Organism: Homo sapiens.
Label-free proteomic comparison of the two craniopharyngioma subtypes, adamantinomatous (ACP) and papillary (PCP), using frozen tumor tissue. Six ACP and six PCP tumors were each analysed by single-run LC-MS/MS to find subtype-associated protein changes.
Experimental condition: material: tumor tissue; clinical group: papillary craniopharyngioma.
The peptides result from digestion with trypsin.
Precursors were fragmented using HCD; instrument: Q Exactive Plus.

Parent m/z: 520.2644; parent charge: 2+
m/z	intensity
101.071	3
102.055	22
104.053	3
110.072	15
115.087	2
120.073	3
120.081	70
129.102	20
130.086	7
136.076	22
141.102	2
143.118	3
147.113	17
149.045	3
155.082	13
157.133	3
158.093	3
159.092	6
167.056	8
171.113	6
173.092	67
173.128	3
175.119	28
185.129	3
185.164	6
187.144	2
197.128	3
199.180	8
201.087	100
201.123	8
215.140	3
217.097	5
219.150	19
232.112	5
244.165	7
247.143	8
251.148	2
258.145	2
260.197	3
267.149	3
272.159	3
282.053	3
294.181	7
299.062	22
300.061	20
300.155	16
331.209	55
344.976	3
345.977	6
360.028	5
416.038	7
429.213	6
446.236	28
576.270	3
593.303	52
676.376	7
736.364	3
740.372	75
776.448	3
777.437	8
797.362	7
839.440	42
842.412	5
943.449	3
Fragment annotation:
175.119 → y1
331.209 → y3
446.236 → y4
593.303 → y5
740.372 → y6
839.440 → y7
201.087 → b2
300.155 → b3
158.093 → y1-17
429.213 → b4-18
173.092 → a2
272.159 → a3
219.150 → VF-28 internal
247.143 → VF internal
102.055 → E immonium
120.081 → F immonium
Best match: AEVFFDGVR, almost certain
Calculated mass: 1038.5134 Da; Matched intensity: 66%; Cleavages seen: 6 of 8; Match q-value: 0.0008; Taxon: Homo sapiens; Measured neutral mass: 1038.514 Da; Specificity: one end was not made by the enzyme; Residues whose order the peaks leave open: A1-E2, G7-V8